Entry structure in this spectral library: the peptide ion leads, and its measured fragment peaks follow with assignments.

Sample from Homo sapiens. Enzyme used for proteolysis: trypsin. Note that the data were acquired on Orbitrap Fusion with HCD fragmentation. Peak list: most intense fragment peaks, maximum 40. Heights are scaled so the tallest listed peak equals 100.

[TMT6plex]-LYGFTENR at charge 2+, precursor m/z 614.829
120.08	16	immonium F
136.08	10	immonium Y
158.09	11	y(1)-NH3
175.12	34	y(1)
175.16	5	?
188.16	10	?
230.17	100	cleaved tag
248.18	14	?
272.13	14	y(2)-NH3
289.16	26	y(2)
315.26	17	a(1)
343.25	26	b(1)
376.27	29	?
447.31	6	?
456.28	5	?
457.29	12	?
489.36	10	?
506.32	9	b(2)
542.35	5	?
556.37	8	?
563.34	14	b(3)
582.87	7	?
585.38	5	?
604.39	7	?
627.40	15	?
682.41	9	a(4)
686.43	8	?
710.41	15	b(4)
723.34	8	y(6)
740.49	7	?
811.45	10	b(5)
869.54	6	?
886.40	15	y(7)
940.50	7	b(6)
998.57	5	?
999.49	8	?
1053.50	5	?
1054.51	8	?
1070.54	12	?
1071.53	30	?
How sure: 0.99

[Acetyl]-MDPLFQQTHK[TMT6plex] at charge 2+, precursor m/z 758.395
120.08	33	immonium F
146.06	14	a(1)
165.10	8	?
174.06	22	b(1)
175.12	10	?
183.15	62	internal-PL-CO
185.09	15	internal-DP-CO
211.14	51	internal-PL
212.10	8	?
213.09	15	internal-DP
226.27	28	?
230.17	89	cleaved tag
248.18	16	?
257.17	11	?
276.13	14	internal-FQ
289.09	20	b(2)
298.17	10	?
326.17	21	internal-DPL
358.21	16	internal-PLF
363.21	9	?
376.28	98	y(1)
386.14	100	b(3)
404.19	8	internal-FQQ
418.73	8	?
426.75	10	y(5)-H2O^2
427.24	15	y(5)-NH3^2
471.22	7	a(4)
486.27	8	internal-PLFQ
499.22	21	b(4)
509.29	18	y(6)^2
513.33	99	y(2)
614.38	67	y(3)
725.41	22	y(4)-NH3
742.44	41	y(4)
835.46	7	?
852.48	11	y(5)-H2O
853.47	30	y(5)-NH3
870.50	26	y(5)
1017.57	32	y(6)
1130.64	8	y(7)
How sure: 0.99

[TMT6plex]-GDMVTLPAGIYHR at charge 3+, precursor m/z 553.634
136.08	7	immonium Y
141.10	31	internal-PA-CO
169.10	17	internal-PA
175.12	44	y(1)
187.14	7	?
226.12	15	internal-PAG
226.27	20	?
230.17	16	cleaved tag
252.14	9	?
295.15	14	y(2)-NH3
301.13	9	internal-YH
311.21	11	?
312.18	11	y(2)
358.18	7	?
376.27	9	?
402.22	57	b(2)
407.22	15	y(7)^2
458.21	8	y(3)-NH3
463.31	14	?
475.24	18	y(3)
505.26	7	a(3)
533.26	80	b(3)
563.32	15	?
587.32	11	?
604.33	20	a(4)
632.33	68	b(4)
639.33	8	internal-PAGIYH
645.35	43	y(5)
689.35	24	?
699.35	6	y(6)-NH3
705.38	15	a(5)
715.36	68	b(5)-H2O
716.38	71	y(6)
731.41	9	?
733.37	57	b(5)
796.41	9	y(7)-NH3
813.43	100	y(7)
828.44	6	b(6)-H2O
830.48	6	?
846.46	7	b(6)
How sure: 0.99

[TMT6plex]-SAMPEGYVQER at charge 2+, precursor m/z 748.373
136.08	47	immonium Y
158.09	23	y(1)-NH3
175.12	89	y(1)
186.15	11	?
226.27	40	?
227.10	12	internal-PE
230.17	75	cleaved tag
284.12	18	internal-PEG
289.21	23	a(1)
317.20	51	b(1)
360.24	31	a(2)
388.24	100	b(2)
397.18	16	?
419.19	16	?
432.22	11	y(3)
447.19	18	internal-PEGY
491.29	23	a(3)
518.26	10	?
519.28	95	b(3)
546.26	10	internal-PEGYV
717.37	10	a(5)
745.37	23	b(5)
751.37	63	y(6)
802.39	55	b(6)
803.39	15	?
937.46	23	a(7)
960.43	15	y(8)-NH3
965.46	54	b(7)
977.47	98	y(8)
1064.53	14	b(8)
1108.50	22	y(9)
1179.53	31	y(10)
1266.57	32	?
1321.59	13	?
1322.59	13	?
1337.61	15	?
1338.61	48	?
1339.61	82	?
1340.62	93	?
1342.59	18	?
How sure: 0.99